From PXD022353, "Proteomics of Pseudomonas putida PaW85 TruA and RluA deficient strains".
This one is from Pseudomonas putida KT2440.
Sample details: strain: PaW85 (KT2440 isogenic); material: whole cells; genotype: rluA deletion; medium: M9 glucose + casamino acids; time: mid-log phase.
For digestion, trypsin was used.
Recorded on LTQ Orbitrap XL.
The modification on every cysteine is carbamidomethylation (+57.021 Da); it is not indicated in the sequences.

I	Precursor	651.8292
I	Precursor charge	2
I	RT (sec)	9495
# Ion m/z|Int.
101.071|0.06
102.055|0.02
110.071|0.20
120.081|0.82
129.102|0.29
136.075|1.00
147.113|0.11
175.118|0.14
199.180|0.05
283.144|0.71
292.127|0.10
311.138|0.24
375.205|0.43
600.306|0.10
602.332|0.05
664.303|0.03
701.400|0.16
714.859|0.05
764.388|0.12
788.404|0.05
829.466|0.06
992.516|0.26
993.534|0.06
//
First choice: FYYQVNIPMK (very high, 99%)
Calculated mass: 1301.6478 Da
Precursor mass error: -3.1 ppm
Explained intensity: 83%
Bond coverage: 5 of 9
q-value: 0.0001
From protein: Pyrroloquinoline-quinone synthase (pqqC, Q88QV6)
Location: 51-60
Residues the ladder does not order: F1-Y2, Y3-Q4, N6-I7, P8-M9
Peak identities: 101.071 -> imm(Q), 120.081 -> imm(F), 129.102 -> y1-H2O, 136.075 -> imm(Y), 147.113 -> y1, 283.144 -> a2, 292.127 -> int YQ, 311.138 -> b2, 375.205 -> y3, 602.332 -> y5, 701.400 -> y6, 992.516 -> y8